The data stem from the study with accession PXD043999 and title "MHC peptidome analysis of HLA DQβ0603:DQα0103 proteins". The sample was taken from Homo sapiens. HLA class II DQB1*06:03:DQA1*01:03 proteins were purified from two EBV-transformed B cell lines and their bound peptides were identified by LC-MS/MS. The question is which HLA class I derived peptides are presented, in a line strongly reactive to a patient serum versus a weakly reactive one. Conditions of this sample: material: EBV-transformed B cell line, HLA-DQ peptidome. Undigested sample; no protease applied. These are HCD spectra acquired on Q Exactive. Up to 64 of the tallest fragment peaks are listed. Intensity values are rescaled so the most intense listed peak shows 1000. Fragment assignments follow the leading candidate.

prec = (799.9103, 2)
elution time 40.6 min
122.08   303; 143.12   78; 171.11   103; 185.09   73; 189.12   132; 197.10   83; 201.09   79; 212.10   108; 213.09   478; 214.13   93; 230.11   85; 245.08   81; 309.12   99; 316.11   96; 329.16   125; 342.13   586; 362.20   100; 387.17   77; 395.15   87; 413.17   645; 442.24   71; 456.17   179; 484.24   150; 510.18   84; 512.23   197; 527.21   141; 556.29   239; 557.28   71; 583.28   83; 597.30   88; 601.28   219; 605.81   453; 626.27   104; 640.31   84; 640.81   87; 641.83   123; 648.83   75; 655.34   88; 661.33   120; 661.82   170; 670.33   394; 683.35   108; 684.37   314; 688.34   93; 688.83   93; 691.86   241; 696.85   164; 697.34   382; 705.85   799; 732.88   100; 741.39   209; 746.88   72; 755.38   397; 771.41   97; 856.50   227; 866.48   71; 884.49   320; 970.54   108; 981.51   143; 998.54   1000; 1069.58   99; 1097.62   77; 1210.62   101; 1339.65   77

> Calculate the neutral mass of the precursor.
1597.806 Da, where the mass equals 2 times (m/z − 1.00728).

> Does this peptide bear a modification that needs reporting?
No.

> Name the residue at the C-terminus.
A, that is, alanine.

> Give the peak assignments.
171.11  y2-H2O
185.09  int PD-CO
189.12  y2
197.10  b2-NH3
201.09  int EA
212.10  int NP
213.09  int PD
214.13  b2
245.08  int DE
316.11  int DEA
329.16  b3
342.13  int PDE
413.17  int PDEA
442.24  b4
456.17  int NPDE
512.23  int PDEAV
556.29  b5
597.30  b11-NH3++
601.28  y6
605.81  b11++
661.33  b12-H2O++
661.82  b12-NH3++
670.33  b12++
684.37  b6
696.85  b13-H2O++
697.34  b13-NH3++
705.85  b13++
746.88  b14-NH3++
755.38  b14++
771.41  b7
856.50  a8
866.48  b8-H2O
884.49  b8
970.54  a9
981.51  b9-NH3
998.54  b9
1210.62  b11
1339.65  b12

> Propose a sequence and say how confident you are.
GRDLNKSINPDEAVA
Estimated probability: 0.99